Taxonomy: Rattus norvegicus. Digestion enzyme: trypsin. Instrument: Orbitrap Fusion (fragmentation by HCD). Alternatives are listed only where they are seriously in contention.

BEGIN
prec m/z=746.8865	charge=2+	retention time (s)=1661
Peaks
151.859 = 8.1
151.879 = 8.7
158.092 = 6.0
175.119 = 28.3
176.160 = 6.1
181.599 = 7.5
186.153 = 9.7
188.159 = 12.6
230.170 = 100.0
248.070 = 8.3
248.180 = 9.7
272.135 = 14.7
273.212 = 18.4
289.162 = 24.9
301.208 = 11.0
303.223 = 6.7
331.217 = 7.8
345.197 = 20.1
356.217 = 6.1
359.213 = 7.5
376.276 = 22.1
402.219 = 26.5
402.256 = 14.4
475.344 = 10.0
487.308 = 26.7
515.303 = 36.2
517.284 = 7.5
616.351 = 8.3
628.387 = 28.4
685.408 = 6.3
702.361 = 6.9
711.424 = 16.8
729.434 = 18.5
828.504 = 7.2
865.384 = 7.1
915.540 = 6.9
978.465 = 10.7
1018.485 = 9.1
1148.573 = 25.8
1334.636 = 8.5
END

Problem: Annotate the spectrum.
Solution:
158.092	y(1)-NH3
175.119	y(1)
230.170	tag ion
248.070	SC[Carbamidomethyl] internal
272.135	y(2)-NH3
289.162	y(2)
345.197	b(1)
402.219	b(2)
487.308	a(3)
515.303	b(3)
628.387	b(4)
711.424	b(5)-H2O
729.434	b(5)
828.504	b(6)
865.384	y(7)
915.540	b(7)
978.465	y(8)
1148.573	y(10)

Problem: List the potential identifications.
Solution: [TMT6plex]-DGILTVSC[Carbamidomethyl]ENR [99%]

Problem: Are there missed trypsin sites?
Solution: There are none.